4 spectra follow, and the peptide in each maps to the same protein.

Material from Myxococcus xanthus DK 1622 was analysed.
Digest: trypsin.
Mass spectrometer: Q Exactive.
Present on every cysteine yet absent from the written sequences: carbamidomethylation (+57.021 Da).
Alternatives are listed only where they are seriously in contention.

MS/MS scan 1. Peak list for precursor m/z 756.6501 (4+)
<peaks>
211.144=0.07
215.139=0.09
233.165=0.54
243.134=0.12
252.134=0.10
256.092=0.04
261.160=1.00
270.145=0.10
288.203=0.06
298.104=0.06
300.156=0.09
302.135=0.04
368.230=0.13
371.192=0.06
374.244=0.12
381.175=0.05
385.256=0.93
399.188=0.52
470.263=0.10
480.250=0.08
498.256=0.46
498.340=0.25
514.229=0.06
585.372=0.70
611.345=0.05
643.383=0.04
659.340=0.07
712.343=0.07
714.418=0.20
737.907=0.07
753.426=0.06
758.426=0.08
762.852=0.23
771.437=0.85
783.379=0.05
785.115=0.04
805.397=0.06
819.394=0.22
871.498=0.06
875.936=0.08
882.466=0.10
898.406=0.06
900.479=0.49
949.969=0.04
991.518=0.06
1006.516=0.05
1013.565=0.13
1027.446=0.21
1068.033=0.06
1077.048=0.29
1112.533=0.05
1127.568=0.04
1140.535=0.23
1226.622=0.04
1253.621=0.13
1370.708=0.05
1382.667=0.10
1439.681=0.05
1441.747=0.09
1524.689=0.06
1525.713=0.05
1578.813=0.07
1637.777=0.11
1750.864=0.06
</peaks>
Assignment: FLIPTAEVPVTNYHADEILEGESLPIR - very high
Assigned peaks:
288.203	y2
385.256	y3
498.340	y4
585.372	y5
714.418	y6
771.437	y7
900.479	y8
1013.565	y9
1370.708	y12
1441.747	y13
1578.813	y14
1077.048	y19^2+
1226.622	y22^2+
261.160	b2
374.244	b3
643.383	b6
871.498	b8
368.230	y3-NH3
753.426	y7-H2O
882.466	y8-H2O
1068.033	y19-H2O^2+
875.936	b16-H2O^2+
233.165	a2
211.144	int IP
215.139	int EI-CO
243.134	int EI
252.134	int PTA-H2O
270.145	int PTA
300.156	int AEV
302.135	int TAE
399.188	int PTAE
498.256	int PTAEV
712.343	int PVTNYH

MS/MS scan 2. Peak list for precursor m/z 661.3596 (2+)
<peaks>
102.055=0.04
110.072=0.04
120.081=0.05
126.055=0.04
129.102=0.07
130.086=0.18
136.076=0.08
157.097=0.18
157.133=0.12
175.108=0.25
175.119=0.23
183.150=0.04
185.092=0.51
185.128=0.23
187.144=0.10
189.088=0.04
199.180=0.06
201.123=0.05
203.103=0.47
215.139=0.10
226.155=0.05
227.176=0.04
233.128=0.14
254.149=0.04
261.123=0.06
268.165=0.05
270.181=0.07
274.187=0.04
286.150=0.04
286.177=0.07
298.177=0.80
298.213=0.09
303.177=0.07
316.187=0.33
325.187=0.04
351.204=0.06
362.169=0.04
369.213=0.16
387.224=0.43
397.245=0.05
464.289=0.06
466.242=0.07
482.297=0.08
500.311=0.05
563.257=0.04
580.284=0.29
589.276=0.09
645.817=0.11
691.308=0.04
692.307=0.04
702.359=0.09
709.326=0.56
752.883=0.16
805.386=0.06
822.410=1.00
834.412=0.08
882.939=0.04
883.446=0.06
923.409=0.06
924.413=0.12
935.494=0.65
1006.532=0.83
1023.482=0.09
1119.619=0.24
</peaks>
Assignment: TTIAILENYQR - very high
Assigned peaks:
175.119	y1
303.177	y2
466.242	y3
580.284	y4
709.326	y5
822.410	y6
935.494	y7
1006.532	y8
1119.619	y9
203.103	b2
316.187	b3
387.224	b4
500.311	b5
286.150	y2-NH3
563.257	y4-NH3
805.386	y6-NH3
185.092	b2-H2O
298.177	b3-H2O
369.213	b4-H2O
482.297	b5-H2O
175.108	a2
157.133	int IA-CO
185.128	int IA
187.144	int TI-CO
199.180	int IL-CO
215.139	int TI
227.176	int IL
268.165	int TIA-H2O
286.177	int TIA
298.213	int IAI
102.055	immonium E
136.076	immonium Y

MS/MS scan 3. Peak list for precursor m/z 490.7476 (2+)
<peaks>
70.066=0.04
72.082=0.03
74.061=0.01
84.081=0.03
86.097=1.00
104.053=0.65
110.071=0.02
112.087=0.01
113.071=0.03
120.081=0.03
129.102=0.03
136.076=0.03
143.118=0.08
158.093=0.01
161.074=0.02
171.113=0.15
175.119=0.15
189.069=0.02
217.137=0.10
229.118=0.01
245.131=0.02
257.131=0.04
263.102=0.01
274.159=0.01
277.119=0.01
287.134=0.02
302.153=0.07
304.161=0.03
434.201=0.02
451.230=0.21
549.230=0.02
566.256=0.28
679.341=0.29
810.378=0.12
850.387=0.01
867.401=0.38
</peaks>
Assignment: LGMLDFER - very high
Assigned peaks:
175.119	y1
304.161	y2
451.230	y3
566.256	y4
679.341	y5
810.378	y6
867.401	y7
434.201	y7^2+
171.113	b2
302.153	b3
158.093	y1-NH3
287.134	y2-NH3
549.230	y4-NH3
143.118	a2
274.159	a3
161.074	int GM-CO
189.069	int GM
217.137	int ML-CO
229.118	int LD
245.131	int ML
263.102	int DF
277.119	int FE
86.097	immonium L/I
104.053	immonium M
112.087	immonium R-NH3
120.081	immonium F

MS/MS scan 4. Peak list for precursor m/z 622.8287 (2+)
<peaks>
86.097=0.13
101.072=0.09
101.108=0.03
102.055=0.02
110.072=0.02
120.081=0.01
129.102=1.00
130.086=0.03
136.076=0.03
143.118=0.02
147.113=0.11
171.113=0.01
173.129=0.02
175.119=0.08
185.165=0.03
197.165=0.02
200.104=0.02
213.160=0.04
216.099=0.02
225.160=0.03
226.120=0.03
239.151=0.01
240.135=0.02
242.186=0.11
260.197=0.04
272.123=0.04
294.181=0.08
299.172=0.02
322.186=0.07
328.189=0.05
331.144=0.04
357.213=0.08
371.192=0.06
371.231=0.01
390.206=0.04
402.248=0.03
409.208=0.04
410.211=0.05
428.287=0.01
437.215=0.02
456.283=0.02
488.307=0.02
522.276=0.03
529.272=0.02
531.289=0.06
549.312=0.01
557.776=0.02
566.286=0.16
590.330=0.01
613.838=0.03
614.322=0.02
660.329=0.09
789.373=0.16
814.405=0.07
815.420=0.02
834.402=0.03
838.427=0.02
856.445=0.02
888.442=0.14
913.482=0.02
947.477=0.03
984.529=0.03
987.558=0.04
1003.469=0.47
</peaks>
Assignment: LKDVEEELNR - very high
Assigned peaks:
175.119	y1
402.248	y3
531.289	y4
660.329	y5
789.373	y6
888.442	y7
1003.469	y8
566.286	y9^2+
242.186	b2
357.213	b3
456.283	b4
557.776	y9-NH3^2+
225.160	b2-NH3
428.287	a4
86.097	immonium L/I
101.108	immonium K
102.055	immonium E

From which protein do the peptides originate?
Serine--tRNA ligase (serS, Q1DAZ4).

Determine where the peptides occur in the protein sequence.
LKDVEEELNR (90-99), LGMLDFER (147-154), FLIPTAEVPVTNYHADEILEGESLPIR (227-253), TTIAILENYQR (392-402).

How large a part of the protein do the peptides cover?
The protein has 426 residues and they cover 56 of them (13%).